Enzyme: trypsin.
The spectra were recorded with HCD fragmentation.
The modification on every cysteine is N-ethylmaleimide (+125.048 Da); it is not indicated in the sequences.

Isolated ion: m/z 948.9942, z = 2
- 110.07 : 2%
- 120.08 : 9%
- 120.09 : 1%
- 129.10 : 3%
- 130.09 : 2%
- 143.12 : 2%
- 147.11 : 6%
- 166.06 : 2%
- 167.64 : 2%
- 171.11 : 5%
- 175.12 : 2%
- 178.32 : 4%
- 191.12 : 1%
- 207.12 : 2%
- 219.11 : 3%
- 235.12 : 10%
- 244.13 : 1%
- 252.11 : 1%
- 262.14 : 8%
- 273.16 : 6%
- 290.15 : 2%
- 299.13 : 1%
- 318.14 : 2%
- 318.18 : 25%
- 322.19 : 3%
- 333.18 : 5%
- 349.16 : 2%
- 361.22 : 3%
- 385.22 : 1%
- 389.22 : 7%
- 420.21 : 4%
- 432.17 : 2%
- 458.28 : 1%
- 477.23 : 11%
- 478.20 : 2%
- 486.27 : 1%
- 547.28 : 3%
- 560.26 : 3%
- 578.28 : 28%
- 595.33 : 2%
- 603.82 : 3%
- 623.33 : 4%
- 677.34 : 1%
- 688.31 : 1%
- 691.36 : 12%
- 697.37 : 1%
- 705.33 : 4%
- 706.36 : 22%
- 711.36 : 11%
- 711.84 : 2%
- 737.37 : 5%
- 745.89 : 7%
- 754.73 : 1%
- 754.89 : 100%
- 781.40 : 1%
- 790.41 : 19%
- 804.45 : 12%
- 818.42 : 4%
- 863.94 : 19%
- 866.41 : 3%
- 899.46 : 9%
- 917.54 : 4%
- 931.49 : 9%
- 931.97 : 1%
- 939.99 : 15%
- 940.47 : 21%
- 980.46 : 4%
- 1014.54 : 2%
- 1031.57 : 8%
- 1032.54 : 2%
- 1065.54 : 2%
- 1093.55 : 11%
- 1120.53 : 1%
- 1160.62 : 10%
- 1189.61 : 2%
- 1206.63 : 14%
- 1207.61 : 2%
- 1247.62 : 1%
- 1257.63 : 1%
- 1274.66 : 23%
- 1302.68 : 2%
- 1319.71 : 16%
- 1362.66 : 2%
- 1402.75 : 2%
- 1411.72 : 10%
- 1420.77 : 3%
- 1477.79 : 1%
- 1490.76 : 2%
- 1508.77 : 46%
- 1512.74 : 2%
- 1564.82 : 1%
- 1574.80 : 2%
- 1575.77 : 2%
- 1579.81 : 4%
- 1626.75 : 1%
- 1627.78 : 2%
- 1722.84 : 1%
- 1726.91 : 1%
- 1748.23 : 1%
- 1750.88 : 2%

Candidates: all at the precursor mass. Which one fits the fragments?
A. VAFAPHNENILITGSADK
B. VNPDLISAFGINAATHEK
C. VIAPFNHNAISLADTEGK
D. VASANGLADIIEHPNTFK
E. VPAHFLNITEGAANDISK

A. Matching b and y ions: 37 for A, 5 for B, 5 for C, 6 for D and 3 for E.

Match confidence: 99%
Fragment annotation: {"y1": 147.11, "y2": 262.14, "y3": 333.18, "y4": 420.21, "y5": 477.23, "y6": 578.28, "y7": 691.36, "y8": 804.45, "y9": 917.54, "y10": 1031.57, "y11": 1160.62, "y12": 1274.66, "y13": 1411.72, "y13^2+": 706.36, "y14": 1508.77, "y14^2+": 754.89, "y15": 1579.81, "y15^2+": 790.41, "y16^2+": 863.94, "y17^2+": 899.46, "b2": 171.11, "b3": 318.18, "b4": 389.22, "b5": 486.27, "b6": 623.33, "b7": 737.37, "b8": 866.41, "b9": 980.46, "b10": 1093.55, "b10^2+": 547.28, "b11": 1206.63, "b11^2+": 603.82, "b12": 1319.71, "b13": 1420.77, "b14": 1477.79, "b15": 1564.82, "b17": 1750.88, "y1-H2O": 129.10, "y1-NH3": 130.09, "y2-H2O": 244.13, "y6-H2O": 560.26, "y10-NH3": 1014.54, "y12-NH3": 1257.63, "y14-H2O": 1490.76, "y14-H2O^2+": 745.89, "y15-H2O^2+": 781.40, "b11-NH3": 1189.61, "b12-NH3": 1302.68, "b13-H2O": 1402.75, "a2": 143.12, "a4": 361.22, "a5": 458.28, "a6": 595.33, "p-H2O^2+": 939.99, "p-NH3^2+": 940.47, "internal-AF-CO": 191.12, "internal-PH-CO": 207.12, "internal-AF": 219.11, "internal-PH": 235.12, "internal-HN": 252.11, "internal-AFA": 290.15, "internal-PHN": 349.16, "internal-PHNE": 478.20, "internal-PHNENI": 705.33, "immonium H": 110.07, "immonium F": 120.08}